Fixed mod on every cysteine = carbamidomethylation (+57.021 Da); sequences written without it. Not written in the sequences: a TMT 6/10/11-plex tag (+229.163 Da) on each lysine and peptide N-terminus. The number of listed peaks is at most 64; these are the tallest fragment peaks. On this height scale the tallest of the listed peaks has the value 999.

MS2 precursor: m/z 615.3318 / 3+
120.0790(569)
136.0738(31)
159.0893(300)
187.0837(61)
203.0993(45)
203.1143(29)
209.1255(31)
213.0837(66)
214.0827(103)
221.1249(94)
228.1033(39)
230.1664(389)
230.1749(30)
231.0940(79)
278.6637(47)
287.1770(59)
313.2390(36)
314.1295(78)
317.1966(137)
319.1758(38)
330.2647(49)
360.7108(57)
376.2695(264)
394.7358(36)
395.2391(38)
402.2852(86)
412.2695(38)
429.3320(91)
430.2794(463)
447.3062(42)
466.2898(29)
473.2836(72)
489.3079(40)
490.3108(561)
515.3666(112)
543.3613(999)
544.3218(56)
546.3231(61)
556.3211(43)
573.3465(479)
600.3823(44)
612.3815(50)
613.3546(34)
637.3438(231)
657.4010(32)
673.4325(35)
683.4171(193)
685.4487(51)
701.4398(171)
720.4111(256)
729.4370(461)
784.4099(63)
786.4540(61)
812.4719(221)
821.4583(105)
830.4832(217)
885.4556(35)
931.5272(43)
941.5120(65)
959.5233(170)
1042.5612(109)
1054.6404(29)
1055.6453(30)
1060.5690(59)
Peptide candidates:
1. SLLWTETFM(ox)NK (secure, 99%)
Formula: C79[13C]8H136N16[15N]2O23S
Monoisotopic mass: 1842.9956 Da
Matched intensity: 81%
Cleavages seen: 10 of 10
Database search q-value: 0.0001
Protein match: Integrin alpha-V (Itgav, P43406)
Protein positions: 927-937
Taxon: Mus musculus
Observed mass: 1842.974 Da
Residues the ladder does not order: none
Annotated peaks:
- imm. F, 120.0790
- imm. W, 159.0893
- TE-CO internal, 203.0993
- TE-H2O internal, 213.0837
- intact tag, 230.1664
- TE internal, 231.0940
- y3-CH4SO²⁺, 287.1770
- b1, 317.1966
- y3²⁺, 319.1758
- y1, 376.2695
- a2, 402.2852
- b2-H2O, 412.2695
- b2, 430.2794
- y2-NH3, 473.2836
- y2, 490.3108
- a3, 515.3666
- b3, 543.3613
- y3-CH4SO, 573.3465
- y3, 637.3438
- a4, 701.4398
- y4-CH4SO, 720.4111
- b4, 729.4370
- y4, 784.4099
- b5-H2O, 812.4719
- y5-CH4SO, 821.4583
- b5, 830.4832
- y5, 885.4556
- a6, 931.5272
- b6-H2O, 941.5120
- b6, 959.5233
- b7-H2O, 1042.5612
- b7, 1060.5690

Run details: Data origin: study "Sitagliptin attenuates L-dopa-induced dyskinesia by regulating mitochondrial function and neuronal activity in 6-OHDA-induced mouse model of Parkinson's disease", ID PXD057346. The sample under study is from Mus musculus. Recorded for this sample: run type: fraction series; material: striatum; mixed conditions: vehicle + L-dopa and sitagliptin + L-dopa; fraction: fraction 01. The digest was prepared with trypsin. The fragmentation method was HCD, and the measurements were made on Orbitrap Exploris 240.